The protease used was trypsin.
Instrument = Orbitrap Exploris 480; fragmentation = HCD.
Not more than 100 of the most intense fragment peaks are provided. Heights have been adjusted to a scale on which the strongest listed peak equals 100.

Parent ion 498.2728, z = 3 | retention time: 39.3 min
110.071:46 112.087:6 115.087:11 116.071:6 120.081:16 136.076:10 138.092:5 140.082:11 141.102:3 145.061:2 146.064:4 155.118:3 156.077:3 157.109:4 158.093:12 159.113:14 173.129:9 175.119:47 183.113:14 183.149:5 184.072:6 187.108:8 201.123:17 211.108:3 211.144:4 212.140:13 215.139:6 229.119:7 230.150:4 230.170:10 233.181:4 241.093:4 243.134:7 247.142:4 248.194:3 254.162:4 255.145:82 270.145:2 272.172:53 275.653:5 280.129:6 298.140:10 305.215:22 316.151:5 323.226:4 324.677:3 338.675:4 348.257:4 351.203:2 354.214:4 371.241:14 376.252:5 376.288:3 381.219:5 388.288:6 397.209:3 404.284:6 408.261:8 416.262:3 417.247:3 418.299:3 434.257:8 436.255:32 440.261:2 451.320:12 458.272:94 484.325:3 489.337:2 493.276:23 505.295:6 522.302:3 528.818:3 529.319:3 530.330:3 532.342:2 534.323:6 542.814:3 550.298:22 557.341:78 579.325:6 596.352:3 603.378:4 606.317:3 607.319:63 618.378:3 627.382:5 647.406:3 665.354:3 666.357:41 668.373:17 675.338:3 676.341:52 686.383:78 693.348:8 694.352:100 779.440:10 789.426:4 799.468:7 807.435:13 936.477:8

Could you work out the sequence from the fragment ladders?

The 3+ precursor ion, m/z 498.2728, has neutral mass 1491.797 Da.

y series read C-terminus first; origin at water plus a proton (19.018):
y1 175.119: +156.101 = R
y2 272.172: +97.053 = P
y3 371.241: +99.069 = V
y4 458.272: +87.031 = S
y5 557.341: +99.069 = V
y6 686.383: +129.042 = E
y7 799.468: +113.085 = L/I
Beyond the last y ion, up to the whole peptide (MH+): 693.34 = a gap that this step does not resolve

Reading from the N-terminal end, the b series starts at a proton (1.007):
b1 436.255: +435.248 = M with the terminal +304.21
b2 493.276: +57.021 = G
b3 550.298: +57.022 = G
b4 607.319: +57.021 = G
b5 694.352: +87.033 = S
b6 807.435: +113.083 = L/I
b7 936.477: +129.042 = E

With a calculated mass of 1491.804 Da, [TMTpro]-MGGGSIEVSVPR is the matched peptide. The steps do not tell L from I, so the letters chosen there are not shown by the ladders.

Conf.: 99%
Fragment annotation: {"112.09": "immonium R-17", "145.06": "GS internal", "157.11": "y1-18", "158.09": "y1-17", "159.11": "VS-28 internal", "173.13": "SI-28 internal", "175.12": "y1", "183.11": "SI-18 internal", "187.11": "VS internal", "201.12": "SI internal", "211.11": "EV-18 internal", "215.14": "IE-28 internal", "229.12": "EV internal", "243.13": "IE internal", "254.16": "y2-18", "255.15": "y2-17", "272.17": "y2", "298.14": "EVS-18 internal", "305.22": "cleaved tag", "316.15": "EVS internal", "354.21": "y3-17", "371.24": "y3", "408.26": "a1", "436.26": "b1", "440.26": "y4-18", "458.27": "y4", "493.28": "b2", "522.30": "a3", "550.30": "b3", "557.34": "y5", "579.33": "a4", "607.32": "b4", "666.36": "a5", "668.37": "y6-18", "676.34": "b5-18", "686.38": "y6", "694.35": "b5", "779.44": "a6", "789.43": "b6-18", "799.47": "y7", "807.44": "b6", "936.48": "b7"}